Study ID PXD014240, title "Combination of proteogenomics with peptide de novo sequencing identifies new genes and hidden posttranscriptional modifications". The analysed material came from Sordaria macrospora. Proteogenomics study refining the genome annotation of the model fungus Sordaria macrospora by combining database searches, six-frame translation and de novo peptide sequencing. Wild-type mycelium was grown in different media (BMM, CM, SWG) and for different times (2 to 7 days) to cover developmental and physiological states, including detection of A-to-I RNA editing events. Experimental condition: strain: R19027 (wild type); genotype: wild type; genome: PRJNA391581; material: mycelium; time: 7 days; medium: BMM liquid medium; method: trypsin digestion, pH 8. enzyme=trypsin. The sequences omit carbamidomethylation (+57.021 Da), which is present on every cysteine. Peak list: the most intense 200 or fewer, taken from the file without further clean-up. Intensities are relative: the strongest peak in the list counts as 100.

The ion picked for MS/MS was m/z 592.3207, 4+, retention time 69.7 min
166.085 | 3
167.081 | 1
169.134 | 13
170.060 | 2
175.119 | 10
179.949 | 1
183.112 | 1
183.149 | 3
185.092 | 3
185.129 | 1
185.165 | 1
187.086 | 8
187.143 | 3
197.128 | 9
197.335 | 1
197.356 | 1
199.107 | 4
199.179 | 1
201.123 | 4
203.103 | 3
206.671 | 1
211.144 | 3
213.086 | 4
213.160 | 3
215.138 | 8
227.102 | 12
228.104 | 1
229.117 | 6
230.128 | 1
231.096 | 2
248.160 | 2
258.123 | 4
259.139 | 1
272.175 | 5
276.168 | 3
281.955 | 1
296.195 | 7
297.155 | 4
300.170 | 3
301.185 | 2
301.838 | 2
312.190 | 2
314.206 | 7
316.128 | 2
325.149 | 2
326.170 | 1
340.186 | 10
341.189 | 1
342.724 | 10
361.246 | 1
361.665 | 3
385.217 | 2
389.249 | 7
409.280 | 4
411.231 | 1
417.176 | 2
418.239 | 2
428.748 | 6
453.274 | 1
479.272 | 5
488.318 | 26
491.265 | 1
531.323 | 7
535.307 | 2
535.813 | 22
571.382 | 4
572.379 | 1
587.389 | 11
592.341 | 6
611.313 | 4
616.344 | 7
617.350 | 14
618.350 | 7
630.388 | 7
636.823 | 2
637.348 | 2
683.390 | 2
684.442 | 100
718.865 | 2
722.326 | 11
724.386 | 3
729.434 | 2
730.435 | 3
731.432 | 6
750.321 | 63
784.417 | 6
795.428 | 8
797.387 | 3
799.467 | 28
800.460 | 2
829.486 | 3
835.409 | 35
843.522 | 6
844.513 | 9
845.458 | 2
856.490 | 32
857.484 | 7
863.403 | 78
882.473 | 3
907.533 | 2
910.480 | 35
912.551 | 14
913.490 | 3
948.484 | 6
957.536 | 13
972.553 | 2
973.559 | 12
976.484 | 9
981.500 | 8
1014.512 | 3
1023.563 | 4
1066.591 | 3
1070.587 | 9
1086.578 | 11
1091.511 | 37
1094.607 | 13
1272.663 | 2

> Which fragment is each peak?
y1 (175.119) | y3 (418.239) | y4 (531.323) | y5 (630.388) | y7 (856.490) | y7++ (428.748) | y8 (957.536) | y8++ (479.272) | y9 (1086.578) | y10 (1272.663) | y10++ (636.823) | b2 (300.170) | b7 (910.480) | b8 (1023.563) | b9 (1094.607) | y13-H2O++ (784.417) | a2 (272.175)

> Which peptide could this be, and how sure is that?
LWLRDPELAWETPEVLKDR
Certainty: secure

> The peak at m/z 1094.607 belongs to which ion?
At m/z 1094.607: b9, corresponding to the first 9 residues (LWLRDPELA), charge 1+.

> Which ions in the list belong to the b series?
b2, b7, b8 and b9.